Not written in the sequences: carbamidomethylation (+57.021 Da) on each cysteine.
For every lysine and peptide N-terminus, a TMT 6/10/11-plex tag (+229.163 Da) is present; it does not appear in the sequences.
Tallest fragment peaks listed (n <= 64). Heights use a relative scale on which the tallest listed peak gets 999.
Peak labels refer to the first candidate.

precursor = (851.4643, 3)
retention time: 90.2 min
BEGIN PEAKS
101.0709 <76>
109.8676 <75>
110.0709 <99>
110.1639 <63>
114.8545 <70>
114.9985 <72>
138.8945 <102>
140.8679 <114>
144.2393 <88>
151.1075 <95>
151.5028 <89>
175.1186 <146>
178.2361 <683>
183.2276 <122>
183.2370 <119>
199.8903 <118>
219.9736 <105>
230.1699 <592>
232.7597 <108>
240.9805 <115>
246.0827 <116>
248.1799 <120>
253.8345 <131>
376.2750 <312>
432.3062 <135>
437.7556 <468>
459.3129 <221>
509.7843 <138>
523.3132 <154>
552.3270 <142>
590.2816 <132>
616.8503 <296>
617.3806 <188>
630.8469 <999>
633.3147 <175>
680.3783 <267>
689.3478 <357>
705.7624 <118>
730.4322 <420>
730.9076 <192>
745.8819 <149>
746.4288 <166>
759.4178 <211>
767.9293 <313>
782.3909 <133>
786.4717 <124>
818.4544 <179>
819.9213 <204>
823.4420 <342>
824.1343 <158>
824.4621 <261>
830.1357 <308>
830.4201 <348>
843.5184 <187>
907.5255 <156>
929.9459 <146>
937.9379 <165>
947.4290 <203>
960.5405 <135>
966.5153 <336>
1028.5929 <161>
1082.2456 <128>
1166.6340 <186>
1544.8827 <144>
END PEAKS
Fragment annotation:
y1 376.2750
y2 523.3132
y6 907.5255
y12 2+ 767.9293
b4 2+ 437.7556
b6 2+ 509.7843
b8 2+ 630.8469
b9 2+ 680.3783
b10 2+ 730.9076
b11 2+ 759.4178
b12 2+ 823.4420
y2-CH4SO 459.3129
y5-CH4SO 730.4322
y6-CH4SO 843.5184
y8-CH4SO 1028.5929
p-CH4SO 3+ 830.1357
Q immonium 101.0709
intact tag 230.1699
Potential peptides:
1. GDKDGSLEVTGQLGDVM[Oxidation]K, probability 99%
Theoretical neutral mass: 2551.3772 Da; Mass error: -2.4 ppm; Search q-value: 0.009; Source protein: Lon protease homolog, mitochondrial (LONP1, A0ABI7ZML1); Location: 795-812; Order not shown by the fragments: G1-D4, G5-S6, L7-E8, L13-V16

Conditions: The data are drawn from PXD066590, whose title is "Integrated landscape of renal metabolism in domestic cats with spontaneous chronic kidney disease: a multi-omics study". The analysed material came from Felis catus. Recorded for this sample: material: kidney cortex. Proteolytic enzyme: trypsin. The instrument in this experiment was Orbitrap Fusion Lumos.